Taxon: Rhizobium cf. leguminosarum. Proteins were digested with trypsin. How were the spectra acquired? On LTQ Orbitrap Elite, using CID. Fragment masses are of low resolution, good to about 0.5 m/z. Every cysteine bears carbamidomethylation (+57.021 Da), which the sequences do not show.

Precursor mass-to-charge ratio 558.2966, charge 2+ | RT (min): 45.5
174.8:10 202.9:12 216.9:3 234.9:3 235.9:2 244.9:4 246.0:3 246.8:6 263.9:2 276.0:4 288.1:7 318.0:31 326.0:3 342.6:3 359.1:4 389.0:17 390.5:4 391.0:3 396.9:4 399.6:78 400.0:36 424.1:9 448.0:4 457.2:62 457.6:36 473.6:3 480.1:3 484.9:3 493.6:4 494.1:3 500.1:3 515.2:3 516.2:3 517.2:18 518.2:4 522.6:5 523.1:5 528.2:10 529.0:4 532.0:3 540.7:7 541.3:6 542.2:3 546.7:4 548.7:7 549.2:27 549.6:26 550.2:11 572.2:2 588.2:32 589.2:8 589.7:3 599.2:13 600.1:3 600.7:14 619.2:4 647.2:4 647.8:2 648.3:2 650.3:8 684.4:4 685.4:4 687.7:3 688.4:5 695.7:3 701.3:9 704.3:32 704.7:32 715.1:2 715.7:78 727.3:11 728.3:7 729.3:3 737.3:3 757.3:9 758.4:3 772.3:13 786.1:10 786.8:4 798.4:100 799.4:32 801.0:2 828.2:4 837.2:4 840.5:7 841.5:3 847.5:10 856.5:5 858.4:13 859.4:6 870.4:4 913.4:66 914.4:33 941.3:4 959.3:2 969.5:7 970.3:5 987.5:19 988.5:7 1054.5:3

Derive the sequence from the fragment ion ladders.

Taking the precursor at m/z 558.2966 with its charge of 2+, we get a neutral mass of 1114.579 Da.

y fragments, read from the C-terminus, starting with one water and one proton (19.018):
y2 288.1: +269.1 = possibly L/I + R (order not shown)
y3 389.0: +100.9 = T
y4 517.2: +128.2 = K/Q
y5 588.2: +71.0 = A
y6 701.3: +113.1 = L/I
y7 798.4: +97.1 = P
y8 913.4: +115.0 = D
MH+ - last y ion: 202.2 = possibly A + M, or D + S, or T + T (order not shown)

The b series is read from the N-terminus and starts from a proton (1.007):
b2 202.9: +201.9 = possibly A + M, or D + S, or T + T (order not shown)
b3 318.0: +115.1 = D
b5 528.2: +210.2 = possibly L/I + P (order not shown)
b6 599.2: +71.0 = A
b7 727.3: +128.1 = K/Q
b8 828.2: +100.9 = T
b9 941.3: +113.1 = L/I
Beyond the last b ion, up to the whole peptide (MH+, less water): 156.3 = R

From these steps alone: [gap 201.9]DPLA(K/Q)TLR. L = Leu or Ile.

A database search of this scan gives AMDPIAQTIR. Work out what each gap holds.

The gap of 201.9 is AM, calculated 202.078.
Whole peptide: calculated 1114.580 Da, measured 1114.579.

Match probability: 0.99
Peaks accounted for: 202.9 [b2], 288.1 [y2], 318.0 [b3], 389.0 [y3], 399.6 [y7²⁺], 457.2 [y8²⁺], 517.2 [y4], 518.2 [y4 13C], 528.2 [b5], 529.0 [b5 13C], 549.2 [precursor-H2O²⁺], 588.2 [y5], 589.2 [y5 13C], 599.2 [b6], 600.1 [b6 13C], 701.3 [y6], 727.3 [b7], 728.3 [b7 13C], 798.4 [y7], 799.4 [y7 13C], 828.2 [b8], 913.4 [y8], 914.4 [y8 13C], 941.3 [b9]